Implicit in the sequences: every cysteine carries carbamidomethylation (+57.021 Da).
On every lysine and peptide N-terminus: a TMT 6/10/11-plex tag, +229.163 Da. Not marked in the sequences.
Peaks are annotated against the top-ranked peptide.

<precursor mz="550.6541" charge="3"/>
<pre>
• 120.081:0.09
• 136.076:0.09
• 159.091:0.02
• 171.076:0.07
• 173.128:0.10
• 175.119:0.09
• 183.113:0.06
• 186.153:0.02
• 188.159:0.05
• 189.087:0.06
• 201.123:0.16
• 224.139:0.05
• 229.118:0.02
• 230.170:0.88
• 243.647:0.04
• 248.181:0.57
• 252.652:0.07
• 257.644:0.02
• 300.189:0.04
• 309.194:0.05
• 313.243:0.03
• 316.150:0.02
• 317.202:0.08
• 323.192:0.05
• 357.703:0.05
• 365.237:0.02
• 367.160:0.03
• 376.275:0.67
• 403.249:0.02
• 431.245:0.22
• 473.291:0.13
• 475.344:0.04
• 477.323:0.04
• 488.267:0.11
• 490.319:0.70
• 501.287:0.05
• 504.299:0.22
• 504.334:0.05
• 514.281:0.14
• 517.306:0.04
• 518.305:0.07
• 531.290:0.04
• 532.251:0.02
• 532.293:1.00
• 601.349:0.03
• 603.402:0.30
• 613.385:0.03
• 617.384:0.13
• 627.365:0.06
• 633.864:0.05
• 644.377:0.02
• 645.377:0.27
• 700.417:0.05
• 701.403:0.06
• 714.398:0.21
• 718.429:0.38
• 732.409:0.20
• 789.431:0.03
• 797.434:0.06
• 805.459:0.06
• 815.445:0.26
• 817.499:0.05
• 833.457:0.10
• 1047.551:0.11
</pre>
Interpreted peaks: 171.076: internal ST-H2O, 173.128: internal IS-CO, 183.113: internal IS-H2O, 189.087: internal ST, 201.123: internal IS, 229.118: internal DL, 230.170: whole tag, 316.150: internal TVD, 317.202: b1, 376.275: y1, 403.249: a2, 431.245: b2, 473.291: y2-NH3, 490.319: y2, 504.299: a3, 514.281: b3-H2O, 532.293: b3, 601.349: y9-H2O 2+, 603.402: y3, 617.384: a4, 627.365: b4-H2O, 645.377: b4, 700.417: y4-H2O, 701.403: y4-NH3, 714.398: b5-H2O, 718.429: y4, 732.409: b5, 805.459: a6, 815.445: b6-H2O, 817.499: y5, 833.457: b6, 1047.551: b8
Best match: SNTISTVDLNK, probability 99%
Error: +0.2 ppm
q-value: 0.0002
Protein match: GRB2-associated-binding protein 1 (GAB1, Q13480)
Species: Homo sapiens
Residues whose order the peaks leave open: none

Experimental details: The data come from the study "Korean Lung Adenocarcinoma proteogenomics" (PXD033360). The material is from Homo sapiens. The sample: material: lung tissue; clinical group: never-smoker lung adenocarcinoma without EGFR or ALK alteration; extract: tryptic peptides, high-pH reversed-phase fraction, global proteome; fraction: 19. For digestion, trypsin was used. For these measurements the instrument was Q Exactive and fragmentation was done by HCD.